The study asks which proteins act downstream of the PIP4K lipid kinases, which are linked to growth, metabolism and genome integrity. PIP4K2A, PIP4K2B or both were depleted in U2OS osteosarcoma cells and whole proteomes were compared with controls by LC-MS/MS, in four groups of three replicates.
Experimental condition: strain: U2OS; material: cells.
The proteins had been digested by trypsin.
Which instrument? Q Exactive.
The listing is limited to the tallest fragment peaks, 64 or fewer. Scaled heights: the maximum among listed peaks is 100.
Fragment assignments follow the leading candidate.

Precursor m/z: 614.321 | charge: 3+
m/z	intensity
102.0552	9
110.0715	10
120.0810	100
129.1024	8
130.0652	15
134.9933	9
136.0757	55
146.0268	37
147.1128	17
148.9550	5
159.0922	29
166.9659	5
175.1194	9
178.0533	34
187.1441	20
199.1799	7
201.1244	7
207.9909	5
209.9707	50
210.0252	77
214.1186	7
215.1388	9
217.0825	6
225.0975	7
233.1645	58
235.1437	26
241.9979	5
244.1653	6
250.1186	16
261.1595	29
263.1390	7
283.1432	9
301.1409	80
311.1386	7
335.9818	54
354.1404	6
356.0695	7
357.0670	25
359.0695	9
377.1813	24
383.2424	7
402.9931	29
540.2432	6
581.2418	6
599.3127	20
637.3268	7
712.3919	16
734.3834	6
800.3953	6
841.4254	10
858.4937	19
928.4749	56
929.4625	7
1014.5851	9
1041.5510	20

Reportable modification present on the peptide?
No modifications to list.

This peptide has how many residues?
The peptide is 15 residues long.

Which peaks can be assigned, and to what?
147.1128 [y1], 383.2424 [y3], 599.3127 [y5], 712.3919 [y6], 841.4254 [y7], 928.4749 [y8], 1041.5510 [y9], 261.1595 [b2], 637.3268 [b5], 800.3953 [b6], 129.1024 [y1-18], 233.1645 [a2], 354.1404 [int. SEH], 377.1813 [int. YVN], 540.2432 [int. YVNY], 102.0552 [Imm-E], 110.0715 [Imm-H], 120.0810 [Imm-F], 136.0757 [Imm-Y]

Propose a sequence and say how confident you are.
IFYVNYLSELSEHVK
Reliability: very high, 99%
Runners-up: none

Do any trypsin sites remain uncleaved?
Missed sites: 0.

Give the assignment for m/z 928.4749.
m/z 928.4749 corresponds to y8, i.e. the last 8 residues (SELSEHVK), charge 1+.

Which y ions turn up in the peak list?
y1, y3, y5, y6, y7, y8 and y9.